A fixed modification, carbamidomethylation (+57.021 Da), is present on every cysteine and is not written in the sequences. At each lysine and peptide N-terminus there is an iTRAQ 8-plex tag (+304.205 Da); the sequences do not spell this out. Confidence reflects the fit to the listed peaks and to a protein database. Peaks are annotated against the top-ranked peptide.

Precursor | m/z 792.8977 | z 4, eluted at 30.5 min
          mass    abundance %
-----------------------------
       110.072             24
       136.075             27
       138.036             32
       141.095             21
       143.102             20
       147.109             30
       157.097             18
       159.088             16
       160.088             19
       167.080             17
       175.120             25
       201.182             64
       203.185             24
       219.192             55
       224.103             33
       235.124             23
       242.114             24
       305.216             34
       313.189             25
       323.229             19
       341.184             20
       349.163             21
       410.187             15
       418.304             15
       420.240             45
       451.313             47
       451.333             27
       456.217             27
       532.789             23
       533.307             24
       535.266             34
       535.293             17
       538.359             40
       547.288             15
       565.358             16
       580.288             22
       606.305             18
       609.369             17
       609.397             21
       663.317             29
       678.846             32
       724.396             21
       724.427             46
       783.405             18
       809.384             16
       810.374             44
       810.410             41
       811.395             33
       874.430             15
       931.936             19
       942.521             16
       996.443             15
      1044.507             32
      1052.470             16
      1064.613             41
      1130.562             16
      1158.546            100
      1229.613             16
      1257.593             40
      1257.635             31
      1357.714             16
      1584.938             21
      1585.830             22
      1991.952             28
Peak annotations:
* 451.31 = y1
* 538.36 = y2
* 609.40 = y3
* 724.43 = y4
* 532.79 = y8++
* 420.24 = b1
* 535.27 = b2
* 606.31 = b3
* 663.32 = b4
* 810.41 = b5
* 1044.51 = b7
* 1158.55 = b8
* 1257.64 = b9
* 678.85 = b10++
* 874.43 = b13++
* 931.94 = b14++
* 996.44 = b15++
* 1130.56 = a8
* 224.10 = internal PSG-H2O
* 242.11 = internal PSG
* 313.19 = internal NVV
* 341.18 = internal PSGV
* 349.16 = internal PHN
* 110.07 = immonium H
* 305.22 = tag ion
Peptide call: N[Deamidated]N[Deamidated]AGFPHNVVFDEDEIPSGVDASK
P(correct): 0.99
Other candidates: none close
Modified residues: deamidation on N1 and deamidation on N2; Calculated mass: 3167.5509 Da; Intensity explained: 45%; Bonds covered: 17 of 23; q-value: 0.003; Residues whose order the peaks leave open: P6-H7, F11-E13, P17-V20

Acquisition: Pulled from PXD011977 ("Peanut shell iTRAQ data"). Material from Arachis hypogaea was analysed. Sample details: run type: fraction series; material: shell; extract: high-pH reversed-phase peptide fraction; itraq channels: mixed treatment conditions. Proteins were cut into peptides with trypsin. Acquisition was done on TripleTOF 5600.